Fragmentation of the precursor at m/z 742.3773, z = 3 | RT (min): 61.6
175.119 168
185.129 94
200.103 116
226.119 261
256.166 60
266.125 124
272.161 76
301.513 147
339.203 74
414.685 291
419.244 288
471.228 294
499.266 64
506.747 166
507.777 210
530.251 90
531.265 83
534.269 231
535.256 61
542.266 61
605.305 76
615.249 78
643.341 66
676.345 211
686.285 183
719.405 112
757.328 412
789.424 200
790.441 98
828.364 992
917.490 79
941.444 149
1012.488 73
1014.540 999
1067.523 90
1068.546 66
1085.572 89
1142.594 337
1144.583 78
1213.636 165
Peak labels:
- y1, 175.12
- internal AL, 185.13
- internal AAG, 200.10
- internal PQ, 226.12
- internal AAL, 256.17
- b2, 266.13
- internal PQL, 339.20
- b8++, 414.69
- y3, 419.24
- b9++, 471.23
- y9-NH3++, 499.27
- b10++, 506.75
- y9++, 507.78
- y4, 534.27
- b11++, 542.27
- y5, 605.31
- b5, 615.25
- y6, 676.35
- b6, 686.29
- b7, 757.33
- y7, 789.42
- b8, 828.36
- y8, 917.49
- b9, 941.44
- b10, 1012.49
- y9, 1014.54
- y10-NH3, 1068.55
- y10, 1085.57
- y11, 1142.59
- y12, 1213.64
Possible sequences:
- (cam)-AHYADAAALAAGAPQLAADMLR, probability 65%
- AH(cam)YADAAALAAGAPQLAADMLR, probability 5%
Too few site-determining ions to place the modification firmly.

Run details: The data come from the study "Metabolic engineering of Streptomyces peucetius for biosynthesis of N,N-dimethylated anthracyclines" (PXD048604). Sample from Streptomyces peucetius subsp. caesius. Enzymatic digestion was performed using trypsin. Mass spectrometer: Q Exactive HF. Fragmentation method: HCD.